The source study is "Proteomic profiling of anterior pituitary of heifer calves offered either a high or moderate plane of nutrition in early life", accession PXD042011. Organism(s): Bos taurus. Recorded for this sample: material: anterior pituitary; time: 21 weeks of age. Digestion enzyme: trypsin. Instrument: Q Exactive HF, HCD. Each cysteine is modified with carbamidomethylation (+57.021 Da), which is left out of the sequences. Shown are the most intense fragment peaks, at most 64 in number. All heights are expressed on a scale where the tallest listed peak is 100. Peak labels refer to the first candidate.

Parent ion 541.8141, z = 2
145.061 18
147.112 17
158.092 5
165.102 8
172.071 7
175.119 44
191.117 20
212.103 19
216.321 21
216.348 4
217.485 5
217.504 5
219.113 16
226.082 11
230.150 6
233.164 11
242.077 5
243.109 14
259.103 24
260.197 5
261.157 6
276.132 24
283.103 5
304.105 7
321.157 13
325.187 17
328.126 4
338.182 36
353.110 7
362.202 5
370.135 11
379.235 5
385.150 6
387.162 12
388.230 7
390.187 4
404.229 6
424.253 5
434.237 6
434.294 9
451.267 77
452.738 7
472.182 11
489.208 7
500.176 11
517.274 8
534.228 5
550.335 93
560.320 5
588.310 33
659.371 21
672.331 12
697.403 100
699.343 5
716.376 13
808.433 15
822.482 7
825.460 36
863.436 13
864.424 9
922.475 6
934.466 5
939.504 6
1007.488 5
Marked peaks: y1 = 147.11; y3 = 261.16; y4 = 362.20; b4 = 424.25; y7 = 659.37; b8 = 822.48
Match: TPKPPLSTGGK, 0.90
Modifications: none
Molecular formula: C48H83N13O15
Matched intensity: 6%
Bond coverage: 4 of 10
Protein's organism: Bos taurus
Residues the ladder does not order: T1-P4, P5-S7
Likely co-fragmented peptide: SGNQFVLYR [z=2] - b2 = 145.06; y1 = 175.12; b3 = 259.10; y2 = 338.18; b4 = 387.16; y3 = 451.27; b5 = 534.23; y4 = 550.34; y5 = 697.40; y6 = 825.46; y7 = 939.50